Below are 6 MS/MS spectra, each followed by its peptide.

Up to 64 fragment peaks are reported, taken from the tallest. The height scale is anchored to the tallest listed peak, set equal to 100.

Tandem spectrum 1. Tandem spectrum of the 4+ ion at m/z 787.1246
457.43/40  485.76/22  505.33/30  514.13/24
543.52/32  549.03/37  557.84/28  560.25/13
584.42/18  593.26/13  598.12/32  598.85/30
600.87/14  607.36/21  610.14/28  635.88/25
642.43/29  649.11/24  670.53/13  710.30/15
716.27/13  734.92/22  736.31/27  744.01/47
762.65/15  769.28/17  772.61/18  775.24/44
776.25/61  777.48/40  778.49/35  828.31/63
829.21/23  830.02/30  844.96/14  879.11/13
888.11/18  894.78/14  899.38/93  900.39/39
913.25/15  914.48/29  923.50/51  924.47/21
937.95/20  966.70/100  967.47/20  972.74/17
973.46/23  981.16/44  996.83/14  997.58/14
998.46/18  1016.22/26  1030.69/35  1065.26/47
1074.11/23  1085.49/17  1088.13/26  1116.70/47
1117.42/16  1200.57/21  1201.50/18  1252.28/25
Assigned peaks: 505.33: y(5), 642.43: y(6) +H, 828.31: y(8) +GE, 899.38: y(9) +A, 998.46: y(10) +V, 1085.49: y(11) +S, 543.52: y(11)++, 1200.57: y(12) +D, 600.87: y(12)++, 830.02: y(18)++, 894.78: y(19)++ +E, 937.95: y(20)++ +S, 966.70: y(21)++ +G, 1016.22: y(22)++ +V, 1088.13: y(24)++ +GS, 1116.70: y(25)++ +G, 776.25: b(5), 913.25: b(6) +H, 457.43: b(6)++, 485.76: b(7)++ +G, 514.13: b(8)++ +G, 557.84: b(9)++ +S, 607.36: b(10)++ +V, 635.88: b(11)++ +G, 744.01: b(13)++ +SE, 888.11: b(17)++, 923.50: b(18)++ +A, 973.46: b(19)++ +V, 1030.69: b(20)++ +D, 1074.11: b(21)++ +S, 1252.28: b(25)++, 829.21: y(8) iso1, 900.39: y(9) iso1, 1201.50: y(12) iso1
Interpretation: (tmtpro)-TSPADHGGSVGSESGGSAVDSVAGEHSVSGR at M+1 (0.99)
Intensity explained: 61%
Cleavages seen: 18 of 30
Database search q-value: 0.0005
From protein: E3 ubiquitin-protein ligase UBR4 (UBR4, Q5T4S7)
Neutral mass: 3144.469 Da (M+1 peak)
Order not shown by the fragments: T1-D5, S14-S17, G24-E25, S27-R31

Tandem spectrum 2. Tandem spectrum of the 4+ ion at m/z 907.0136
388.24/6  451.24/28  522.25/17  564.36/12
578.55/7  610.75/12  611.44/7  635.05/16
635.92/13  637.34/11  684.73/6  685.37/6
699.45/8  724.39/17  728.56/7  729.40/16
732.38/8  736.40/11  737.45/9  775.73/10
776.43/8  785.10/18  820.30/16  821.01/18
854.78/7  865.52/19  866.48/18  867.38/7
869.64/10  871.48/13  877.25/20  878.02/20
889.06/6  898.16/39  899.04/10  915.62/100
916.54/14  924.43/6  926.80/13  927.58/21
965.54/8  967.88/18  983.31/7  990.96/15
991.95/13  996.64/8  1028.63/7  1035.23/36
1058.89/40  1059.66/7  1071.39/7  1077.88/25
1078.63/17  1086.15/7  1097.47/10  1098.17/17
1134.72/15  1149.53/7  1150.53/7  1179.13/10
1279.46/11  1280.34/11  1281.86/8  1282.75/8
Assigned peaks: 522.25: y(2) +AK(tmtpro), 637.34: y(3) +D, 724.39: y(4) +S, 871.48: y(5) +F, 898.16: y(14)++, 1179.13: y(16)++ +EK(tmtpro), 729.40: b(4), 927.58: b(6) +PT, 578.55: b(8)++ +EV, 635.05: b(9)++ +I, 915.62: b(11)++ +EK(tmtpro), 996.64: b(22)+++, 1035.23: b(23)+++ +D, 1058.89: b(24)+++ +A, 889.06: y(14)-H2O++, 1028.63: a(7), 451.24: y(1) or a(2)
Interpretation: (tmtpro)-SSHLPTEVIEK(tmtpro)PPAVPVSFEFSDAK(tmtpro) at M+1 (0.99)
Intensity explained: 42%
Cleavages seen: 10 of 24
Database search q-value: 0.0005
From protein: Microtubule-associated protein 1B (MAP1B, P46821)
Neutral mass: 3624.025 Da (M+1 peak)
Order not shown by the fragments: S1-L4, P5-T6, E7-V8, E10-K11, P12-E20

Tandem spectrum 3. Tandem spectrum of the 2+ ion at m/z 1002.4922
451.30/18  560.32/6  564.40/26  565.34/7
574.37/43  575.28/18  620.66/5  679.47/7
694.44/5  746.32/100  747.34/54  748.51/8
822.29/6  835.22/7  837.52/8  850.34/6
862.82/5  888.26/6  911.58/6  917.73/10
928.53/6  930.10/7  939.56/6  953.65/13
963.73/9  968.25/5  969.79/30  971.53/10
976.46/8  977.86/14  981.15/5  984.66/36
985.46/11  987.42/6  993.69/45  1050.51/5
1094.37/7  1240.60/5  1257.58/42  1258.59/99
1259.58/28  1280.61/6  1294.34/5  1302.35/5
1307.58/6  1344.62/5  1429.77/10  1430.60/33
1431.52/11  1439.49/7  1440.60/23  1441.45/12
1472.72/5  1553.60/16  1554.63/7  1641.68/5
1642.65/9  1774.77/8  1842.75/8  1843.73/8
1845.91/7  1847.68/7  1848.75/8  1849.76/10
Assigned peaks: 451.30: y(1) +K(tmtpro), 564.40: y(2) +L, 679.47: y(3) +D, 837.52: y(5) +GT, 1257.58: y(9), 1429.77: y(11) +GD, 1641.68: y(13) +PD, 574.37: b(3) +(tmtpro)-GPD, 746.32: b(5) +GD, 1439.49: b(12), 1240.60: y(9)-NH3, 565.34: y(2) iso1, 575.28: b(3) iso1, 747.34: b(5) iso1
Interpretation: (tmtpro)-GPDGDPSSC(mmts)GTDLK(tmtpro) at M+1 (0.99)
Intensity explained: 36%
Cleavages seen: 7 of 13
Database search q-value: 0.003
From protein: Lysine-specific demethylase 9 (RSBN1, Q5VWQ0)
Neutral mass: 2002.970 Da (M+1 peak)
Order not shown by the fragments: P2-D3, G4-D5, P6-C9, G10-T11

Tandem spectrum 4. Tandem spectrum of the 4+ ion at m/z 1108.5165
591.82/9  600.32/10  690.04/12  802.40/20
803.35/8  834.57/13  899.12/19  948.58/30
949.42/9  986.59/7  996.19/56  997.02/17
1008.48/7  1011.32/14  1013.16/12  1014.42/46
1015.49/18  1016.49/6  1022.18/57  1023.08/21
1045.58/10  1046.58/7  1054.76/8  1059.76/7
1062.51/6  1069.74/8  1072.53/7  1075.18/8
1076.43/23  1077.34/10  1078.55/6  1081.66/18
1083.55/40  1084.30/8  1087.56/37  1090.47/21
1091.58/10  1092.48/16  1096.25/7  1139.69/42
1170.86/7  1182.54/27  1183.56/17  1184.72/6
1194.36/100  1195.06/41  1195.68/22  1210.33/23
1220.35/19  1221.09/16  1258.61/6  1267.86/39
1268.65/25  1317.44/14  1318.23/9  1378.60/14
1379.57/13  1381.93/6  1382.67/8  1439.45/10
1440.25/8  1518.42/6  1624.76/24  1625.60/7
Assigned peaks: 600.32: y(5), 1378.60: y(13), 690.04: y(13)++, 996.19: y(19)++, 1045.58: y(20)++ +V, 1194.36: y(23)++ +PEA, 1267.86: y(24)++ +M(ox), 1317.44: y(25)++ +V, 1381.93: y(26)++ +E, 1439.45: y(27)++ +D, 1518.42: y(29)++ +SA, 1139.69: y(33)+++, 802.40: b(5), 1014.42: b(7) +PD, 1182.54: b(9) +PA, 591.82: b(9)++, 834.57: b(14)++, 948.58: b(16)++ +EV, 1022.18: b(17)++ +M(ox), 1170.86: b(20)++ +PEA, 1220.35: b(21)++ +V, 1382.67: b(24)++ +PEV, 1258.61: y(24)-H2O++, 1083.55: y(31)+++ or a(8), 803.35: b(5) iso1, 1015.49: b(7) iso1, 1183.56: b(9) iso1, 1379.57: y(13) iso1
Interpretation: (tmtpro)-HDSSAPDPAPDSADEVM(ox)PEAVPEVASEPGLESASHPNVDR at M+2 (0.90)
Intensity explained: 57%
Cleavages seen: 14 of 39
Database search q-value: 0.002
From protein: Death-inducer obliterator 1 (DIDO1, Q9BTC0)
Neutral mass: 4430.037 Da (M+2 peak)
Order not shown by the fragments: H1-A5, P6-D7, P8-A9, P10-D11, S12-A13, P18-A20, P22-V24, A25-E27, P28-H35, P36-R40

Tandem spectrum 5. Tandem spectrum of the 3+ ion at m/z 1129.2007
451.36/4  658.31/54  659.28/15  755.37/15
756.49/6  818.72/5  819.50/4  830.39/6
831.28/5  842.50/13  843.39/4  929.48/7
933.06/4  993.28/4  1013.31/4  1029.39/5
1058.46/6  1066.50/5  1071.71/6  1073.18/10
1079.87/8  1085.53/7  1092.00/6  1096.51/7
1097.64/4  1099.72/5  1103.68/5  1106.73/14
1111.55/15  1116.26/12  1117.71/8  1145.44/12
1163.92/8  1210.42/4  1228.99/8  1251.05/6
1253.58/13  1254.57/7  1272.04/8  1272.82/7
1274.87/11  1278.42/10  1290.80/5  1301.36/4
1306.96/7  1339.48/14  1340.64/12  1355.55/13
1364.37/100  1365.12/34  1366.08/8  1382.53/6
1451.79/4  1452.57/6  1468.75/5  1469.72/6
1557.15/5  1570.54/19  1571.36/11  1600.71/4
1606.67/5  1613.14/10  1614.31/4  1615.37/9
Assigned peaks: 658.31: y(6), 830.39: y(8) +GD, 929.48: y(9) +V, 1058.46: y(10) +E, 1145.44: y(11) +S, 1339.48: y(13) +GH, 1452.57: y(14) +L, 1066.50: y(19)++, 1272.04: y(23)++, 755.37: b(4), 1253.58: b(9), 1468.75: b(11) +QS, 1163.92: b(18)++, 1228.99: b(19)++ +E, 1278.42: b(20)++ +V, 1364.37: b(22)++ +GD, 1570.54: b(26)++, 1111.55: b(17)-H2O++, 842.50: b(5) or y(23)-H2O+++, 1355.55: b(22)-NH3++ or b(22)-H2O++, 659.28: y(6) iso1, 756.49: b(4) iso1, 1254.57: b(9) iso1, 1340.64: y(13) iso1
Interpretation: (tmtpro)-SSFESPAQDQSWMFLGHSEVGDPSLDAR at M+1 (0.90)
Intensity explained: 57%
Cleavages seen: 12 of 27
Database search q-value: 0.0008
From protein: Protein prune homolog 2 (PRUNE2, Q8WUY3)
Neutral mass: 3384.580 Da (M+1 peak)
Order not shown by the fragments: S1-E4, P6-D9, Q10-S11, W12-F14, G16-H17, G21-D22, P23-D26, A27-R28

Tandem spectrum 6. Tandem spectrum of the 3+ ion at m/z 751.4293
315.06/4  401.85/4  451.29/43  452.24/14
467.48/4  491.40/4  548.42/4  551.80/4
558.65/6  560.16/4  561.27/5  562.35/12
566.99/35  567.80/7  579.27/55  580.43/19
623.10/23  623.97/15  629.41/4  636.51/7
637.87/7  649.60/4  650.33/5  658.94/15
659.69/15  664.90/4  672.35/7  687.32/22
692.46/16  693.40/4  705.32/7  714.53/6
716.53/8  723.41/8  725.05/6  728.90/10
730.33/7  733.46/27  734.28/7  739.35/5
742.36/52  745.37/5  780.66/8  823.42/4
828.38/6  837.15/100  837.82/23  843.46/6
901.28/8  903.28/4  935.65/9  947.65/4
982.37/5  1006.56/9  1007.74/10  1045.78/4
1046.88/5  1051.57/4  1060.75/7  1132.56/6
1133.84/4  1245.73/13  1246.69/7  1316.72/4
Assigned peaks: 451.29: y(1) +K(tmtpro), 579.27: y(2) +Q, 692.46: y(3) +L, 935.65: y(5) +DQ, 1006.56: y(6) +A, 659.69: y(9)++ +QAI, 491.40: b(1) +(tmtpro)-W, 1132.56: b(7), 566.99: b(7)++, 1245.73: b(8) +I, 623.10: b(8)++, 1316.72: b(9) +A, 658.94: b(9)++, 716.53: b(10)++ +D, 780.66: b(11)++ +Q, 837.15: b(12)++ +L, 562.35: y(2)-NH3, 452.24: y(1) iso1, 580.43: y(2) iso1, 693.40: y(3) iso1, 1246.69: b(8) iso1
Interpretation: (tmtpro)-WTQVNQAIADQLQK(tmtpro) at M+1 (0.99)
Intensity explained: 54%
Cleavages seen: 9 of 13
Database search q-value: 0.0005
From protein: Nesprin-2 (SYNE2, Q8WXH0)
Neutral mass: 2251.266 Da (M+1 peak)
Order not shown by the fragments: T2-N5, Q6-A7

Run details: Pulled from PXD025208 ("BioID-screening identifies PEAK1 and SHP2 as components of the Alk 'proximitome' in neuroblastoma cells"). The origin of the sample is Homo sapiens. The sample: strain: neuroblastoma cell line expressing inducible ALK-BirA*; material: cells; extract: streptavidin pull-down of biotinylated proteins. Enzyme used for proteolysis: trypsin. Acquisition: CID on Orbitrap Fusion Lumos. Fragment masses are of low resolution, good to about 0.5 m/z.